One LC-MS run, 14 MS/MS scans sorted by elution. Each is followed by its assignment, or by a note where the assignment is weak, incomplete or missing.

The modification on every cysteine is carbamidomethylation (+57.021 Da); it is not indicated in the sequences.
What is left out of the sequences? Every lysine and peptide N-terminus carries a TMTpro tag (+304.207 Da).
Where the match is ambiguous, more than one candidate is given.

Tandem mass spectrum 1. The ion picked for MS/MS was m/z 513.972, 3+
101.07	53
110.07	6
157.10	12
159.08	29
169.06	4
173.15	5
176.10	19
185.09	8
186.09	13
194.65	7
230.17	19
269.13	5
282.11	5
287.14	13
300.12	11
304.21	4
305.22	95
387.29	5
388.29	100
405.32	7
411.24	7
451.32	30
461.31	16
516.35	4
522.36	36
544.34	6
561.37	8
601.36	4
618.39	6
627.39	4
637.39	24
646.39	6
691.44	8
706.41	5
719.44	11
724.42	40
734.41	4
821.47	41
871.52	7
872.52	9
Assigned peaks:
451.32	y1 +K
522.36	y2 +A
637.39	y3 +D
724.42	y4 +S
821.47	y5 +P
411.24	y5++
706.41	y4-H2O
282.11	int(PSD-H2O)
300.12	int(PSD)
305.22	cleaved tag
Proposed sequence: DTVVPSDAK - 75%

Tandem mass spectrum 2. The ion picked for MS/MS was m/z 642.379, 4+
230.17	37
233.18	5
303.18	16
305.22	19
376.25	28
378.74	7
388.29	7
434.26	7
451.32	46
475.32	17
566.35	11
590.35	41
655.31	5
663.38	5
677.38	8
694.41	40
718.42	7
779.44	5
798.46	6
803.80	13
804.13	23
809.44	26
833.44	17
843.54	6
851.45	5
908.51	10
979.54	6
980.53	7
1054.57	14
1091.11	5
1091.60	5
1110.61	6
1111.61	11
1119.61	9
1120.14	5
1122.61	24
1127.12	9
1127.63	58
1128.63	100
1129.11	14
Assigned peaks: no assignments
Proposed sequence: unassigned

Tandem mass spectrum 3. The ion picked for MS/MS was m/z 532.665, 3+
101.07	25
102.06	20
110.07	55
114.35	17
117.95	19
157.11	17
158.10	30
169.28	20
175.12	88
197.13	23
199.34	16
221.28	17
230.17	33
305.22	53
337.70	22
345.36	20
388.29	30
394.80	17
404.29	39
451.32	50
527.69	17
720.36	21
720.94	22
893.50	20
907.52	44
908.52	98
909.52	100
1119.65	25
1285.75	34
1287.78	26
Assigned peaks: no assignments
Proposed sequence: unassigned

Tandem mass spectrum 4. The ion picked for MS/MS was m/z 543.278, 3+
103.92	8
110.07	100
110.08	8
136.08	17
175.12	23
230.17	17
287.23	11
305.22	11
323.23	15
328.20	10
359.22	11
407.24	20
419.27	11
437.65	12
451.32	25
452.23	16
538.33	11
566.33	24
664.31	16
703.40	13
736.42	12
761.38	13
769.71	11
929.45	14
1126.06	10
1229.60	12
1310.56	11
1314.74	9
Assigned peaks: no assignments
Proposed sequence: no reliable match

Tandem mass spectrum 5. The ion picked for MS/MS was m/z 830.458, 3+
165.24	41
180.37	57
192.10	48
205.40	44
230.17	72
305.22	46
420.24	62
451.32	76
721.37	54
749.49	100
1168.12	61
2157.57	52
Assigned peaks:
451.32	y1 +K
749.49	y4 +GIQ
420.24	b1 +D
721.37	b4 +VSD
305.22	cleaved tag
Proposed sequence: DVSDIEDDKDGIQK - 90%

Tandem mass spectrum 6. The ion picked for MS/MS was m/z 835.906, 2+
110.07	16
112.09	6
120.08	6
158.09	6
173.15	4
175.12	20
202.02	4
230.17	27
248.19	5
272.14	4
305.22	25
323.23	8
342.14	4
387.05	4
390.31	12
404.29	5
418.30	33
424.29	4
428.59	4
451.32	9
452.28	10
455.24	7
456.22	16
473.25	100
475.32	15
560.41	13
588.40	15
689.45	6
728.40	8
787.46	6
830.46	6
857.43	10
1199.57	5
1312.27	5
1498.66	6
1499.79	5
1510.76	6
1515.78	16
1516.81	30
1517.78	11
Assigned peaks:
175.12	y1 +R
473.25	y4 +PSN
452.28	b1 +F
728.40	b3 +FE
857.43	b4 +E
158.09	y1-NH3
272.14	y2-NH3
455.24	y4-H2O
456.22	y4-NH3
424.29	a1
112.09	imm R-NH3
120.08	imm F
305.22	cleaved tag
Proposed sequence: FFEEPEDPSNR - 85%

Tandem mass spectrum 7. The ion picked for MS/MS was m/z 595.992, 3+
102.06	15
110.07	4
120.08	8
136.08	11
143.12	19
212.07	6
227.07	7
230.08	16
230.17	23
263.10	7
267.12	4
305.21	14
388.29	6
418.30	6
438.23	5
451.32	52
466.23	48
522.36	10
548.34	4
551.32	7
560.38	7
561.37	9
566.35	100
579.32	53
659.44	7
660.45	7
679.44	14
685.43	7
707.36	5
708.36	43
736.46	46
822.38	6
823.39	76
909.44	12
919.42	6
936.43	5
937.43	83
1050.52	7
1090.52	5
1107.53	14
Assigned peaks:
451.32	y1 +K
566.35	y2 +D
679.44	y3 +L
736.46	y4 +G
1050.52	b6
1107.53	b7 +G
548.34	y2-H2O
102.06	imm E
305.21	cleaved tag
Proposed sequence: ELEVDCGLDK - 70%

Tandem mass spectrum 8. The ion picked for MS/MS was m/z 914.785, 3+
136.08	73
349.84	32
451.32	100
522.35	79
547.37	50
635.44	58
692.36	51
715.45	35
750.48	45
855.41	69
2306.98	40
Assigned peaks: no assignments
Proposed sequence: no peptide assigned

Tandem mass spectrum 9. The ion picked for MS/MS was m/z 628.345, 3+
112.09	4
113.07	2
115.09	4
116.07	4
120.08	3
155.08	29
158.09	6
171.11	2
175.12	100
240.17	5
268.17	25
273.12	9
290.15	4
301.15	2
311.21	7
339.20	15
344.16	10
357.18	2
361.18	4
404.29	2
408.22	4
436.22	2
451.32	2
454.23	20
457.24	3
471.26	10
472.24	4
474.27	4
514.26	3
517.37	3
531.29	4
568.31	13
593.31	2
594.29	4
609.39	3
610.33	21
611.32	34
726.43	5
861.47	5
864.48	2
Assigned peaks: no assignments
Proposed sequence: unidentified

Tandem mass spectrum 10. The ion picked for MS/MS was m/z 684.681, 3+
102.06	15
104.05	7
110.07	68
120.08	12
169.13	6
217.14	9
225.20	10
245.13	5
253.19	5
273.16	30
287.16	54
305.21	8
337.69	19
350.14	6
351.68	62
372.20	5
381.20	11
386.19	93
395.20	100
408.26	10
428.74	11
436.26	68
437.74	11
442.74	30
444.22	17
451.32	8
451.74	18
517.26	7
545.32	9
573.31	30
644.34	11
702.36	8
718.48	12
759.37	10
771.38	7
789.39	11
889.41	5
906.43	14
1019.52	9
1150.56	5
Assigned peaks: no assignments
Proposed sequence: none found

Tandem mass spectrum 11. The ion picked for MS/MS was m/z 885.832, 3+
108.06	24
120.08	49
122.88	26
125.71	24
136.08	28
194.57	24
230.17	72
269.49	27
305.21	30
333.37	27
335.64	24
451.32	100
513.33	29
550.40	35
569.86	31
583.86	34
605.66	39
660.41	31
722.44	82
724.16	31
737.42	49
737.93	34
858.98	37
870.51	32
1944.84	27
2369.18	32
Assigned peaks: no assignments
Proposed sequence: no peptide assigned

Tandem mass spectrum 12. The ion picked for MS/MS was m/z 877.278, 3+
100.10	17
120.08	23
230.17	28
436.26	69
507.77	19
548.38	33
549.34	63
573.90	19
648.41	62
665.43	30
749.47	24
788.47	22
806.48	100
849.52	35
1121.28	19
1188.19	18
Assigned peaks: no assignments
Proposed sequence: no peptide assigned

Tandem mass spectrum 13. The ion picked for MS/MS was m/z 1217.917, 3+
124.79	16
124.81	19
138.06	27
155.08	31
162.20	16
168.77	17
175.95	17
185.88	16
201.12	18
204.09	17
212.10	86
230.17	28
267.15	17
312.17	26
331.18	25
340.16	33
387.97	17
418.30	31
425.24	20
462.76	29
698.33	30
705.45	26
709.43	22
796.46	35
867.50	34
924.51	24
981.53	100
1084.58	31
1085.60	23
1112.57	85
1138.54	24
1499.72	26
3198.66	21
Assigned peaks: no assignments
Proposed sequence: none found

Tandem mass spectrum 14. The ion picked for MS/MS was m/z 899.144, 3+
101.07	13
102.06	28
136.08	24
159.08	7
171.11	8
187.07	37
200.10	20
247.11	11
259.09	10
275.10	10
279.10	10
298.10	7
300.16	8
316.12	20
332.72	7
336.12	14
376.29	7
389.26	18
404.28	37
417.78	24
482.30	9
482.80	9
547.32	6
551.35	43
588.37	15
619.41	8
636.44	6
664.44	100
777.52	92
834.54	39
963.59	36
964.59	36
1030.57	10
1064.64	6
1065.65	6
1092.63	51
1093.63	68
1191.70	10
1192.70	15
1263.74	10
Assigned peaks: no assignments
Proposed sequence: not identified

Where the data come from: Taxon: Mus musculus. Conditions of this sample: material: medial prefrontal cortex. Peptides were generated by digestion with trypsin. Which instrument? Orbitrap Fusion Lumos.